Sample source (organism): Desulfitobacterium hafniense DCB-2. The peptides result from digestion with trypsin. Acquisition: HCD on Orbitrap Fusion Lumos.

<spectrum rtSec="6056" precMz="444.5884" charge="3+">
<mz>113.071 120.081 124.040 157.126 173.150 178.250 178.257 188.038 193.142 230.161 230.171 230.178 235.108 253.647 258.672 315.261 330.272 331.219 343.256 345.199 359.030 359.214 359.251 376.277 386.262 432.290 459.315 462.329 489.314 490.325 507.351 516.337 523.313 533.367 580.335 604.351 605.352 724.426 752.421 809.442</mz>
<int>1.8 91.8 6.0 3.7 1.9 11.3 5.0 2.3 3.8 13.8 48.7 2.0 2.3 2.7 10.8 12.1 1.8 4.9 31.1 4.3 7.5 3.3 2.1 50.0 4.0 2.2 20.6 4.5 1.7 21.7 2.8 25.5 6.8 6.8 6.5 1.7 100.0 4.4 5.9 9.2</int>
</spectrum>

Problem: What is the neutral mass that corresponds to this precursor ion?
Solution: Applying (m/z − 1.00728) × 3 yields 1330.743 Da.

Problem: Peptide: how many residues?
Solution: The peptide is 7 residues long.

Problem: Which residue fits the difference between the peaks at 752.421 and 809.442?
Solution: Gap 57.021: glycine (G), residue mass 57.021.

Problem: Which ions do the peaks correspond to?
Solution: 120.081 [immonium F], 230.171 [intact tag], 253.647 [y2-NH3²⁺], 315.261 [a1], 343.256 [b1], 359.251 [y1-NH3], 376.277 [y1], 459.315 [y2-CH4SO], 462.329 [a2], 490.325 [b2], 516.337 [y3-CH4SO], 523.313 [y2], 580.335 [y3], 605.352 [b3], 724.426 [a4], 752.421 [b4], 809.442 [b5]

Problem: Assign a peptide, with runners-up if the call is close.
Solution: {"[TMT6plex]-LFDFGM[Oxidation]K[TMT6plex]": "very high, 99%"}

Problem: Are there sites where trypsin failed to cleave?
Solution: None present.

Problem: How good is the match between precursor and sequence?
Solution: By calculation the m/z is 444.5860, which means an error of +5.5 ppm.

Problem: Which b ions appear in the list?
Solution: b1, b2, b3, b4 and b5.